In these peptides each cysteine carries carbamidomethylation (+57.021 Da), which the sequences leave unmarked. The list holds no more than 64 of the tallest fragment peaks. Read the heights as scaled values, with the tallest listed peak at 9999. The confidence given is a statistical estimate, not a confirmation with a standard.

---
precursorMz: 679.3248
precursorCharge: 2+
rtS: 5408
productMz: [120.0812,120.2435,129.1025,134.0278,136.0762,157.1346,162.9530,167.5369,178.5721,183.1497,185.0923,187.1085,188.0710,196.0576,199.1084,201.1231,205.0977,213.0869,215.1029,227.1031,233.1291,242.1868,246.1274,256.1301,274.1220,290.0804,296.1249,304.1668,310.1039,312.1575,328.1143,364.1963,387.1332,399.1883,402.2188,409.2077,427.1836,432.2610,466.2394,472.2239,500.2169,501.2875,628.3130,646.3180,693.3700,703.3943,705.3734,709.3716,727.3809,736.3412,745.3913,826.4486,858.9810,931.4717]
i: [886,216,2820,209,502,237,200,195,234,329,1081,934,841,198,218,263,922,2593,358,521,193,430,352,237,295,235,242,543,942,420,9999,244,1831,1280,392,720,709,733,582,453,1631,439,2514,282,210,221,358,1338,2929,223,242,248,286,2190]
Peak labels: 328.11 b3, 727.38 int. PECLKV, 213.09 b2, 628.31 int. PECLK, 931.47 y7, 387.13 int. PEC, 500.22 int. PECL, 399.19 a4, 185.09 a2, 310.10 b3-18, 187.11 int. DV-28, 205.10 y1, 432.26 y3, 409.21 int. PDVP, 427.18 b4, 466.24 y7^2, 304.17 y2, 227.10 int. PE, 501.29 int. CLKV, 242.19 int. LK, 312.16 int. PDV, 402.22 int. CLK, 705.37 y5, 215.10 int. DV, 246.13 int. CL-28, 274.12 int. CL, 290.08 int. EC, 199.11 int. PE-28
Call: DPDVPECLKVW
Match probability: 99%
Chemical formula: C61H92N14O19S | Monoisotopic mass: 1356.6384 Da | Error: -2.5 ppm | Intensity explained: 76% | Bonds covered: 7 of 10 | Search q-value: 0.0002 | Order not fixed by the main ion series: D1-P2, P5-E6, C7-L8

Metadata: Digestion enzyme: Asp-N. The spectra come from Orbitrap Exploris 480, and fragmentation was by HCD.